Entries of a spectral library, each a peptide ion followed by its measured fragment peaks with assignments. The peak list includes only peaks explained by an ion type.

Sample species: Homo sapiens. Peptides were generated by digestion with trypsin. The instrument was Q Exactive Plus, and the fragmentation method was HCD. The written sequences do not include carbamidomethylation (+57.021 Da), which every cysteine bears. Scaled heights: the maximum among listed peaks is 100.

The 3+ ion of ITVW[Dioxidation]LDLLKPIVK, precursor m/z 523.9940
```
moz = 129.102 i = 69 id = y1-H2O+
moz = 130.086 i = 42 id = y1-NH3+
moz = 147.113 i = 59 id = y1+
moz = 159.092 i = 11 id = imm. W
moz = 187.144 i = 65 id = a2+
moz = 197.129 i = 19 id = b2-H2O+
moz = 215.139 i = 34 id = b2+
moz = 246.180 i = 27 id = y2+
moz = 310.212 i = 17 id = int PIV
moz = 342.202 i = 11 id = int LDL
moz = 405.794 i = 6 id = y7++
moz = 419.192 i = 27 id = int TVW[Dioxidation]
moz = 431.228 i = 5 id = int VW[Dioxidation]L
moz = 438.306 i = 15 id = y4-H2O+
moz = 447.187 i = 31 id = int W[Dioxidation]LD
moz = 455.286 i = 5 id = int LDLL
moz = 456.318 i = 100 id = y4+
moz = 463.309 i = 5 id = y8++
moz = 532.274 i = 10 id = b4+
moz = 546.254 i = 8 id = int VW[Dioxidation]LD
moz = 560.271 i = 13 id = int W[Dioxidation]LDL
moz = 620.371 i = 8 id = y10-NH3++
moz = 628.885 i = 28 id = y10++
moz = 645.359 i = 6 id = b5+
moz = 678.417 i = 12 id = y11++
moz = 697.504 i = 24 id = y6+
moz = 728.942 i = 9 id = y12++
moz = 810.583 i = 16 id = y7+
moz = 873.484 i = 5 id = b7+
moz = 925.607 i = 43 id = y8+
moz = 1038.690 i = 33 id = y9+
moz = 1256.765 i = 16 id = y10+
```
Reliability: 0.90

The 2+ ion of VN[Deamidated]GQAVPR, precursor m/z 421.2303
```
moz = 101.071 i = 5 id = imm. Q
moz = 112.087 i = 5 id = imm. R-NH3
moz = 157.108 i = 3 id = y1-H2O+
moz = 158.092 i = 7 id = y1-NH3+
moz = 175.119 i = 44 id = y1+
moz = 215.104 i = 6 id = b2+
moz = 244.127 i = 2 id = a3+
moz = 254.114 i = 2 id = b3-H2O+
moz = 255.145 i = 17 id = y2-NH3+
moz = 257.124 i = 3 id = int GQA
moz = 272.171 i = 41 id = y2+
moz = 301.114 i = 8 id = int N[Deamidated]GQ
moz = 371.239 i = 16 id = y3+
moz = 372.150 i = 8 id = int N[Deamidated]GQA
moz = 442.276 i = 44 id = y4+
moz = 443.224 i = 3 id = a5+
moz = 471.217 i = 3 id = b5+
moz = 553.309 i = 6 id = y5-NH3+
moz = 570.335 i = 12 id = y5+
moz = 610.331 i = 4 id = y6-NH3+
moz = 627.356 i = 42 id = y6+
moz = 725.359 i = 14 id = y7-NH3+
moz = 742.383 i = 100 id = y7+
```
Reliability: 0.99

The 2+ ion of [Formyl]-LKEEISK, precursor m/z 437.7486
```
moz = 101.108 i = 3 id = imm. K
moz = 102.055 i = 3 id = imm. E
moz = 114.091 i = 2 id = a1+
moz = 129.102 i = 100 id = y1-H2O+
moz = 130.086 i = 20 id = y1-NH3+
moz = 147.113 i = 24 id = y1+
moz = 216.134 i = 12 id = y2-H2O+
moz = 217.117 i = 1 id = y2-NH3+
moz = 234.145 i = 34 id = y2+
moz = 242.186 i = 3 id = a2+
moz = 252.170 i = 24 id = b2-H2O+
moz = 270.181 i = 4 id = b2+
moz = 329.218 i = 2 id = y3-H2O+
moz = 347.228 i = 12 id = y3+
moz = 354.165 i = 1 id = int EEI-H2O
moz = 358.693 i = 8 id = y6-NH3++
moz = 367.208 i = 5 id = y6++
moz = 371.228 i = 2 id = a3+
moz = 372.176 i = 3 id = int EEI
moz = 381.213 i = 13 id = b3-H2O+
moz = 399.223 i = 7 id = b3+
moz = 428.742 i = 16 id = parent-H2O++
moz = 458.260 i = 4 id = y4-H2O+
moz = 476.272 i = 8 id = y4+
moz = 500.269 i = 3 id = a4+
moz = 510.256 i = 5 id = b4-H2O+
moz = 528.266 i = 11 id = b4+
moz = 587.302 i = 9 id = y5-H2O+
moz = 605.313 i = 31 id = y5+
moz = 623.341 i = 4 id = b5-H2O+
moz = 641.352 i = 3 id = b5+
moz = 710.369 i = 3 id = b6-H2O+
moz = 733.409 i = 4 id = y6+
```
Reliability: 0.90